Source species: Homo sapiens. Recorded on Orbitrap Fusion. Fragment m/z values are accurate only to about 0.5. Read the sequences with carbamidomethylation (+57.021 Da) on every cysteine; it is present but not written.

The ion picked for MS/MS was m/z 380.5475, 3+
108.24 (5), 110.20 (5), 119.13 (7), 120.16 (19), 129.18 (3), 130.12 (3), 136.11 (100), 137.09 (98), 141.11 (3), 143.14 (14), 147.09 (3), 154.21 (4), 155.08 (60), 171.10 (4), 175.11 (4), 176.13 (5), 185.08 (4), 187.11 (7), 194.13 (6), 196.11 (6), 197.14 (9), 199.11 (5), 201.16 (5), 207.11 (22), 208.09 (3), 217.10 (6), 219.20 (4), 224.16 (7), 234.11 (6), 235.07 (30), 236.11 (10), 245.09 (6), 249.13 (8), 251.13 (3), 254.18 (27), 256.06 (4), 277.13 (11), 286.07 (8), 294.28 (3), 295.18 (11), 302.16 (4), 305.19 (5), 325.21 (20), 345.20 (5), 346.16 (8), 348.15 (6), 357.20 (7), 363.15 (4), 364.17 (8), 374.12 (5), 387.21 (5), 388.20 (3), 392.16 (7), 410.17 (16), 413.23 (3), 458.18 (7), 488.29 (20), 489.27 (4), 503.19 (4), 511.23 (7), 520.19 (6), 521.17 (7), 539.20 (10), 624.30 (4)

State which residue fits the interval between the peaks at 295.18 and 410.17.
The residue matching the gap of 114.99 is aspartate (D), residue mass 115.03.

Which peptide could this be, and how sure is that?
{"K(+8.01)GTDELYAVK(+8.01)": "99%"}

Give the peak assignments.
155.08 [y1], 254.18 [y2], 325.21 [y3], 488.29 [y4], 194.13 [b2], 295.18 [b3], 410.17 [b4], 539.20 [b5], 176.13 [b2-H2O], 277.13 [b3-H2O], 392.16 [b4-H2O], 136.11 [Y immonium], 489.27 [y4+i]

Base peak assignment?
m/z 136.11 is labelled Y immonium, which refers to the immonium ion of tyrosine.